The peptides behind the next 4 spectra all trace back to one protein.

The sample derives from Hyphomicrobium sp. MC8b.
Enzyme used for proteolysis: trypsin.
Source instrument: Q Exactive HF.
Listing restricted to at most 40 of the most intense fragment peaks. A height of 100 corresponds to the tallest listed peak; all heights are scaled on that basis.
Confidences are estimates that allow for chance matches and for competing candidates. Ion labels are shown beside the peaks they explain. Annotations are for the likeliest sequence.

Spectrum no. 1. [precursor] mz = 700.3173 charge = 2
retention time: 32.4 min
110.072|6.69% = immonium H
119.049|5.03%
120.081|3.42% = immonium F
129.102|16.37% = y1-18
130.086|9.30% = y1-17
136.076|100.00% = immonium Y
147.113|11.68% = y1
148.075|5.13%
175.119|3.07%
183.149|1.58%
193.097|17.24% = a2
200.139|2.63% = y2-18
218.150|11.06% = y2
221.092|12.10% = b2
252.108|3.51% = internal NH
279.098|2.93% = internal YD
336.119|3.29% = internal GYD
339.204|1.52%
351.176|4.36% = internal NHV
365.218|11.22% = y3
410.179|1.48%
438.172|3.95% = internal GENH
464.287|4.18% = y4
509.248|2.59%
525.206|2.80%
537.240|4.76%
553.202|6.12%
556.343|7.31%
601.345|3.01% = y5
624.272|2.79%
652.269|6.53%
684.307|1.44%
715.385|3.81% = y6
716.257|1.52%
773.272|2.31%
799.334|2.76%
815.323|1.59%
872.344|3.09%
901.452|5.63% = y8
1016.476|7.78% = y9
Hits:
  YGYDGENHVFAK [confident, 99%]

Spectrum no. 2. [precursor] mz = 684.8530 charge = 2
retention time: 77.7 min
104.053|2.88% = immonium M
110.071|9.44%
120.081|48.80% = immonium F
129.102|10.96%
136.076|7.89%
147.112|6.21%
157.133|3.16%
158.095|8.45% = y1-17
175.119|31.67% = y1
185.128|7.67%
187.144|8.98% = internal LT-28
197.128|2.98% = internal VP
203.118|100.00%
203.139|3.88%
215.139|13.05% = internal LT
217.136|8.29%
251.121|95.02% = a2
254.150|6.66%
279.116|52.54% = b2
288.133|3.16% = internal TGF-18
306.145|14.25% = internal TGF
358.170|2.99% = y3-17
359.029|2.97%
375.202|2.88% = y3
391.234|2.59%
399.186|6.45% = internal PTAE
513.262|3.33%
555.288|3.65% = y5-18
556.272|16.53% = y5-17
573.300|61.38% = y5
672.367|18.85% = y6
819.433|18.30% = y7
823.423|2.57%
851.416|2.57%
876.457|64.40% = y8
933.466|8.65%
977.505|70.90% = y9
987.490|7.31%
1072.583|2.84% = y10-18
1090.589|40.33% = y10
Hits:
  FMLTGFVPTAER [confident, 99%]

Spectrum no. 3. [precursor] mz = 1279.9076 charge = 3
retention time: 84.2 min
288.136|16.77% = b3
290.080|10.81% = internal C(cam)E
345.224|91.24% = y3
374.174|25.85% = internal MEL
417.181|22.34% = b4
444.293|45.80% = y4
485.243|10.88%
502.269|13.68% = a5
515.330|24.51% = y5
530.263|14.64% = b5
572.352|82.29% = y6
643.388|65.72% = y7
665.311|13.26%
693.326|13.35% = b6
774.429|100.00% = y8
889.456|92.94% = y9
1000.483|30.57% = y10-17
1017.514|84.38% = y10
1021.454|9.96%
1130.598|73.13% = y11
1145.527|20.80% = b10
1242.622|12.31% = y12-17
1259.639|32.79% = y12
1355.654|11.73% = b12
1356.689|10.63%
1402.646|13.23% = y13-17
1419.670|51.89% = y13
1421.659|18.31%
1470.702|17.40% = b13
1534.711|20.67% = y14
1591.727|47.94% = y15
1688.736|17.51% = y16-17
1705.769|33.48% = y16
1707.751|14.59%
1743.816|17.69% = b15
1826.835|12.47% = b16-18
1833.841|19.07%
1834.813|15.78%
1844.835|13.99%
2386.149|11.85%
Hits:
  GVMELYISDHPLDC(cam)LTC(cam)GANGDC(cam)ELQDMAGAVGLR [confident, 99%]

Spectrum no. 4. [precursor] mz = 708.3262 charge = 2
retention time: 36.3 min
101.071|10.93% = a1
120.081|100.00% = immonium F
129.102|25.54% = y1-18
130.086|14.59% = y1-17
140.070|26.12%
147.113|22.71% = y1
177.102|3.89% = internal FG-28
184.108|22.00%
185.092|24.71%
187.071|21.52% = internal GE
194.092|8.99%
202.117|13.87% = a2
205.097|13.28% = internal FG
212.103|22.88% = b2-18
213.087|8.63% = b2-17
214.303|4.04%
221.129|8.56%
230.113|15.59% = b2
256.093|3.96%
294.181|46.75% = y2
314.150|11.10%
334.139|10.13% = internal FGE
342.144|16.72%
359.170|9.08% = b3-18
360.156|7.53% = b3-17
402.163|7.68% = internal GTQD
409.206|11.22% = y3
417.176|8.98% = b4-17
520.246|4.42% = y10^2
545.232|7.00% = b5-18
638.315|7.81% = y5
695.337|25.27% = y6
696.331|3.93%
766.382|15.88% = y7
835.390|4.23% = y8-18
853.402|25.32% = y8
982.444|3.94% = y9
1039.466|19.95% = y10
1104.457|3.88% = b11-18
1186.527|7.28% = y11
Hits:
  QTFGESAGTQDFK [confident, 99%]

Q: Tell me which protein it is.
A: Formate dehydrogenase alpha subunit (SAMN04488557_0828, A0A1I7MZ81, Hyphomicrobium facile).

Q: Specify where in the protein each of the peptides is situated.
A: GVMELYISDHPLDCLTCGANGDCELQDMAGAVGLR (113-147), YGYDGENHVFAK (151-162), QTFGESAGTQDFK (404-416), FMLTGFVPTAER (813-824).

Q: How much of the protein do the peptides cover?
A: 72 of 972 amino acid residues (7%).